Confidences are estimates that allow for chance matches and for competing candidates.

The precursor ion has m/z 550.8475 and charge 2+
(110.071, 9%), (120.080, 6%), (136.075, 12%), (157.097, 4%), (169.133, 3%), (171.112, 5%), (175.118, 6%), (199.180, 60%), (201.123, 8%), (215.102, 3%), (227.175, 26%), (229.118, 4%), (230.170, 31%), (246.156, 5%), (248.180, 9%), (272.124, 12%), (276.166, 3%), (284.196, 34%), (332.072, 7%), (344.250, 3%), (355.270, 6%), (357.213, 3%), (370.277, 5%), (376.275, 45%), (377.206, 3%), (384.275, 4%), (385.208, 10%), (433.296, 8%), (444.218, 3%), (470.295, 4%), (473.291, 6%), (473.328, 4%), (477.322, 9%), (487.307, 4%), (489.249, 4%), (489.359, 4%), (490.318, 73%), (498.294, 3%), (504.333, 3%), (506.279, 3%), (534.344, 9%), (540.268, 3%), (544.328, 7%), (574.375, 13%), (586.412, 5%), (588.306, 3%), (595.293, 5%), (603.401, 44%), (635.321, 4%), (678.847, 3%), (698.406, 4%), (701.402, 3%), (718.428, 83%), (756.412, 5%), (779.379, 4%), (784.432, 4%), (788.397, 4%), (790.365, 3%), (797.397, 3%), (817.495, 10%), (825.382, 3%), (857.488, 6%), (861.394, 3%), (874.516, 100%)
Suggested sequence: IIGVDINK[TMT6plex]
Match confidence: 99%
Modified residues: a TMT 6/10/11-plex tag on K8
Elemental formula: C47[13C]4H90N11[15N]O14
Calculated mass: 1099.6804 Da
Precursor mass error: +0.0 ppm
Order not fixed by the main ion series: none
Fragment annotation: [(874.516, "y_6"), (718.428, "y_4"), (490.318, "y_2"), (199.180, "a_2"), (376.275, "y_1"), (603.401, "y_3"), (284.196, "b_3"), (230.170, "tag ion"), (227.175, "b_2"), (272.124, "internal GVD"), (817.495, "y_5"), (385.208, "internal IGVD"), (201.123, "internal DI-CO"), (857.488, "y_6-NH3"), (473.291, "y_2-NH3"), (171.112, "internal IG"), (157.097, "internal GV"), (229.118, "internal DI"), (470.295, "a_5"), (215.102, "internal VD"), (701.402, "y_4-NH3"), (498.294, "b_5")]

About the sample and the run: The sample was prepared from Felis catus. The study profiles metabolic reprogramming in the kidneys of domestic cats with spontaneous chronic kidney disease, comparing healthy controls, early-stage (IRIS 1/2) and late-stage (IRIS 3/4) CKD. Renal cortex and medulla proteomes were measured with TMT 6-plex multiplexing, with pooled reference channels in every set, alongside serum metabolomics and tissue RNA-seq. The sample: material: kidney cortex. Cleaved with trypsin. MS used: Orbitrap Fusion Lumos.